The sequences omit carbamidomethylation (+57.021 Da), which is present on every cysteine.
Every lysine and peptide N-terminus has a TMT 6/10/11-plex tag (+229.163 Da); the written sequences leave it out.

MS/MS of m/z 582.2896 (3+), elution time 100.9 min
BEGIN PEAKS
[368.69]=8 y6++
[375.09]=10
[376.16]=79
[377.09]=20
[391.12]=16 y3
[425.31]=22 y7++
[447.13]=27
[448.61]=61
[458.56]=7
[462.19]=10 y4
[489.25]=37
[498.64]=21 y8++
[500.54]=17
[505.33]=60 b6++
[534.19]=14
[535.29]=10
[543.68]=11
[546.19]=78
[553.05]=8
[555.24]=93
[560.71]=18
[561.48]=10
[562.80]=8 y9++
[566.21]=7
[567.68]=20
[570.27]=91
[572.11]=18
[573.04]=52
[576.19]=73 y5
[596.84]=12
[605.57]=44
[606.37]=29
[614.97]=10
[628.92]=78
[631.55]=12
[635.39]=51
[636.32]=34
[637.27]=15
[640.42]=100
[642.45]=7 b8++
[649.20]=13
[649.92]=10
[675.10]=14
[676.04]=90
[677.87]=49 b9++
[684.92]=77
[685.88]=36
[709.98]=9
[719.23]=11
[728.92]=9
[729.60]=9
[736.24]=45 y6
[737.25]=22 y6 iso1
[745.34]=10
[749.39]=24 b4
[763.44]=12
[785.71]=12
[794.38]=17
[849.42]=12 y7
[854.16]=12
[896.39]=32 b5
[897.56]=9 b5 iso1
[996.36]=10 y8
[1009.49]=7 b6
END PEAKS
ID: DIYQFLCNASER
Conf.: 99%
Modifications: only the fixed ones
Calculated monoisotopic mass: 1743.8453 Da
Mass error: +1.0 ppm
Intensity explained: 24%
Backbone bonds with an ion: 7 of 11
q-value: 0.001

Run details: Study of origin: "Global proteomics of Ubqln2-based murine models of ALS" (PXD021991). Species listed for the study: Homo sapiens and Mus musculus. Sample conditions: material: hippocampus; tmt channels: Ubqln2 knockout and wild type littermates mixed; method: TMT10-plex SPS-MS3, Orbitrap Fusion; fraction: 2. Proteins were cut into peptides with trypsin. For these spectra the fragmentation method was CID. The fragment scans are low resolution (about ±0.5 m/z).